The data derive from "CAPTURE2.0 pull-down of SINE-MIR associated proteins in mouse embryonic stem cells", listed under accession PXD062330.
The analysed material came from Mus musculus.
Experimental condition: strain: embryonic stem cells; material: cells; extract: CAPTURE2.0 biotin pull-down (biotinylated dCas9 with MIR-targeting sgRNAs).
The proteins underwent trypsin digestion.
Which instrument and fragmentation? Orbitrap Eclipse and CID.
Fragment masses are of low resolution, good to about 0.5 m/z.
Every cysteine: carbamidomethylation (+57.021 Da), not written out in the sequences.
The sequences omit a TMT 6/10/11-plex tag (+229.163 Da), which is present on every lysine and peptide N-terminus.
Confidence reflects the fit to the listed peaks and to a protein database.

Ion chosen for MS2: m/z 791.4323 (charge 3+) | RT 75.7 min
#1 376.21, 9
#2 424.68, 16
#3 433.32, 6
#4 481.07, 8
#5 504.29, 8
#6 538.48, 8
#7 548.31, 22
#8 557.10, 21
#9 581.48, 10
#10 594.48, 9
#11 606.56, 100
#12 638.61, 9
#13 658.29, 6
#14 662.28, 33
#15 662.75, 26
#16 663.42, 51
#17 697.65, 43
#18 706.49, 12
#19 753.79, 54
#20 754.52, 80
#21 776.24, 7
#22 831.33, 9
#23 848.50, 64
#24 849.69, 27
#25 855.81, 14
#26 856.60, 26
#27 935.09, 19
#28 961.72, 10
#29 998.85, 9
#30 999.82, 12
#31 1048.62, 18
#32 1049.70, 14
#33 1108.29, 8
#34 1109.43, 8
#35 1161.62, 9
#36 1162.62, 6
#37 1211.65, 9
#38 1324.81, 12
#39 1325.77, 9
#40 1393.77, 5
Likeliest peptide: VTIDPENNVISIWNN(+0.98)GK, firm
PTMs: deamidation on N15
Chemical formula: C100[13C]8H172N24[15N]2O33
Protein match: DNA topoisomerase 2-alpha (Top2a, Q01320)
Precursor neutral mass: 2371.275 Da
Peak labels: 376.21 -> y1 +K; 433.32 -> y2 +G; 548.31 -> y3 +N(+0.98); 662.28 -> y4 +N; 848.50 -> y5 +W; 424.68 -> y5 2+; 1048.62 -> y7 +SI; 1161.62 -> y8 +I; 581.48 -> y8 2+; 658.29 -> b4; 557.10 -> b8 2+; 1211.65 -> b9 +V; 606.56 -> b9 2+; 1324.81 -> b10 +I; 706.49 -> b11 2+ +S; 831.33 -> y5-NH3; 1393.77 -> b11-H2O; 697.65 -> b11-H2O 2+; 753.79 -> b12-H2O 2+; 961.72 -> y6 or b15-H2O 2+; 998.85 -> b16 2+ or b7; 849.69 -> y5 13C; 1049.70 -> y7 13C; 1162.62 -> y8 13C; 1325.77 -> b10 13C